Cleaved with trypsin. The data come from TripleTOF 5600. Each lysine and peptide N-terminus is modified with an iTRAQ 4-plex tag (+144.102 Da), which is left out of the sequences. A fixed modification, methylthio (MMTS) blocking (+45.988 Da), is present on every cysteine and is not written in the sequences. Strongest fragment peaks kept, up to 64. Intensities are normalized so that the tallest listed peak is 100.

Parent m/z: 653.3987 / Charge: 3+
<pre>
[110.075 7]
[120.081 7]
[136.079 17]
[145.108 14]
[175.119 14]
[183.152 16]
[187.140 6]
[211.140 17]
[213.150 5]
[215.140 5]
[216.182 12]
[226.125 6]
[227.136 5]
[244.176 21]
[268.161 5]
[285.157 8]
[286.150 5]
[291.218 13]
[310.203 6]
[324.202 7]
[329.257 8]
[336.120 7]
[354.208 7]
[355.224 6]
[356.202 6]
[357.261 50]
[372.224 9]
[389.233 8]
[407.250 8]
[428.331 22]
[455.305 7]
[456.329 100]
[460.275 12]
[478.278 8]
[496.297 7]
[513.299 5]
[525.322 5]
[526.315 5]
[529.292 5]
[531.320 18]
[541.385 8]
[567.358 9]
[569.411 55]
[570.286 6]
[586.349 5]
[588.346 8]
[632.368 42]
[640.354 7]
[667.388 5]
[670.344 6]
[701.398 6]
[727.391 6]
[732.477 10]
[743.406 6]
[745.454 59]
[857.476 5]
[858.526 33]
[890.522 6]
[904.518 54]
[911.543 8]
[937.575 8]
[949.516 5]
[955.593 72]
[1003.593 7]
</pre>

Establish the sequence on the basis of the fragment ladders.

Taking the precursor at m/z 653.3987 with its charge of 3+, we get a neutral mass of 1957.174 Da.

y-ion ladder, read starting at the C-terminus, from H2O plus a proton (19.018):
y1 175.119: +156.101 = R
y? 531.320: +356.201 = an unassigned stretch
y? 632.368: +101.048 = T
y? 745.454: +113.086 = L/I
y? 858.526: +113.072 = L/I
y? 955.593: +97.067 = P
MH+ exceeds the last y ion by 1002.59, corresponding to an unassigned stretch

b fragments, read from the N-terminus, starting with one proton (1.007):
b1 244.176: +243.169 = V with the terminal +144.10
b2 357.261: +113.085 = L/I
b3 456.329: +99.068 = V
b4 569.411: +113.082 = L/I
b5 732.477: +163.066 = Y
b7 904.518: +172.041 = a gap (could be D + G, in either order)
b8 1003.593: +99.075 = V

These steps get as far as VLVLY[gap 172.041]VPLLT[gap 356.201]R, leaving the gaps open. L = Leu or Ile.

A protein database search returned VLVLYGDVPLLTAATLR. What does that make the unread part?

172.041: GD, 172.048 by calculation
356.201: AATL, 356.206 by calculation
Its calculated mass is 1957.173 Da, and the precursor gives 1957.174.

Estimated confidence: 0.99
What each peak is: [(175.119, "y1"), (531.320, "y5"), (632.368, "y6"), (745.454, "y7"), (858.526, "y8"), (955.593, "y9"), (244.176, "b1"), (357.261, "b2"), (456.329, "b3"), (569.411, "b4"), (732.477, "b5"), (904.518, "b7"), (1003.593, "b8"), (372.224, "y3-NH3"), (937.575, "y9-H2O"), (743.406, "y14-NH3^2"), (216.182, "a1"), (428.331, "a3"), (215.140, "LT internal"), (336.120, "YGD internal"), (145.108, "intact tag")]